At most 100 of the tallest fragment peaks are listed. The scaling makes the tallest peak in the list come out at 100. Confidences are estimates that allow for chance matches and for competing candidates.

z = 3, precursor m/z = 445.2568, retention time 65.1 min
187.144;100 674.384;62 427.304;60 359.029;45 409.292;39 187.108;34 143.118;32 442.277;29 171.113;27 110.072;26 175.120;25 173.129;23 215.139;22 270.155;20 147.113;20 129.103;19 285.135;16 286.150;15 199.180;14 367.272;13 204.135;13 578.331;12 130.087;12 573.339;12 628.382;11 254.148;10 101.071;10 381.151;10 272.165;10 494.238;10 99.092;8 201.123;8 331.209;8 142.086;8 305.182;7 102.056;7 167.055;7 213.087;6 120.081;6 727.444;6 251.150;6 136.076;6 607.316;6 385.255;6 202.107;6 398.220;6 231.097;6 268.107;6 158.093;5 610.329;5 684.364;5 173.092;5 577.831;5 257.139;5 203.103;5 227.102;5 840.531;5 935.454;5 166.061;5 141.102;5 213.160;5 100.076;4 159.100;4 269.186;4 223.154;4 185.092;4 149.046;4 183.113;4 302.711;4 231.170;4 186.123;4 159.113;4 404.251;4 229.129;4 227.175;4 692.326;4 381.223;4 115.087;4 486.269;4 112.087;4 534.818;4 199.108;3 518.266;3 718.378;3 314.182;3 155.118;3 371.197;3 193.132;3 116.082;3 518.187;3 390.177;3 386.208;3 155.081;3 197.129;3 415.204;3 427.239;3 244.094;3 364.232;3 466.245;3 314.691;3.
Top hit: NEHLIVK(cm)GPIR
Posterior probability: 40%
Runners-up: nothing close
Fragment annotation: y4+ (442.277) | imm. H (110.072) | y1+ (175.120) | y5+ (628.382) | b3+ (381.151) | b4+ (494.238) | imm. E (102.056) | y6+ (727.444) | b5+ (607.316) | y3+ (385.255) | y1-NH3+ (158.093) | y7+ (840.531) | imm. R-NH3 (112.087) | y3++ (193.132) | b2+ (244.094) | y6++ (364.232) | b8-H2O++ (466.245) | y5++ (314.691)

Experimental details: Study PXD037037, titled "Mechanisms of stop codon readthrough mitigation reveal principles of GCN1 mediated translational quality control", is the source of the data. Species in the dataset: Caenorhabditis elegans and Homo sapiens. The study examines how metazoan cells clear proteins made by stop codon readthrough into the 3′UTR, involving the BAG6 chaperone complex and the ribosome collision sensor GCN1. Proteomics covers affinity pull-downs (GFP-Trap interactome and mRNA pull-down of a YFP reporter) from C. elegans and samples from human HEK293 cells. The proteins underwent trypsin digestion. Instrument used: Q Exactive HF. Fragmentation used: HCD.